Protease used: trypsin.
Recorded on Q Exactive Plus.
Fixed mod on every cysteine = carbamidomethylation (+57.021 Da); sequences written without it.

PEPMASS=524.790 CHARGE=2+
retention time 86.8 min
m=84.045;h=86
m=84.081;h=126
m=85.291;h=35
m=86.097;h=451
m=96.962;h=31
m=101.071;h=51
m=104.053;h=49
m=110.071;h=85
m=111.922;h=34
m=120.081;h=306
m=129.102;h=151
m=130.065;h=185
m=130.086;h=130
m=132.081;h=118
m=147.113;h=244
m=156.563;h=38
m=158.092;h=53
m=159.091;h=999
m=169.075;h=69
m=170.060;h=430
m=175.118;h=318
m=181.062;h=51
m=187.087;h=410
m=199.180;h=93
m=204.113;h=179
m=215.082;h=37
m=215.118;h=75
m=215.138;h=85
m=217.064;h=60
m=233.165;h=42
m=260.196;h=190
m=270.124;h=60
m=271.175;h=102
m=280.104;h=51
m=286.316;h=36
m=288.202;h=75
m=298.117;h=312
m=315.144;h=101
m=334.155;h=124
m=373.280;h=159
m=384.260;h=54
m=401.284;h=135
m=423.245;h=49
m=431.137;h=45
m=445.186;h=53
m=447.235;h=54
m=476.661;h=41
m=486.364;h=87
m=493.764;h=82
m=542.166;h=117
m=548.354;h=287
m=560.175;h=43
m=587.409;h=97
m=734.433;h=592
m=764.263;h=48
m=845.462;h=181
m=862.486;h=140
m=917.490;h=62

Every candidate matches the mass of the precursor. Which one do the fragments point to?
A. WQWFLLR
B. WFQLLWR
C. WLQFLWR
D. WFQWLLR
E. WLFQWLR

WQWFLLR, choice A. b and y ions matched to peaks: 7 for A, 3 for B, 2 for C, 5 for D and 4 for E.

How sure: 99%
Fragment assignments:
84.045 → Q-NH3 immonium
86.097 → L/I immonium
101.071 → Q immonium
120.081 → F immonium
158.092 → y1-NH3+
159.091 → W immonium
175.118 → y1+
271.175 → y2-NH3+
288.202 → y2+
298.117 → b2-NH3+
315.144 → b2+
334.155 → internal WF
384.260 → y3-NH3+
401.284 → y3+
447.235 → internal WFL
548.354 → y4+
734.433 → y5+
845.462 → y6-NH3+
862.486 → y6+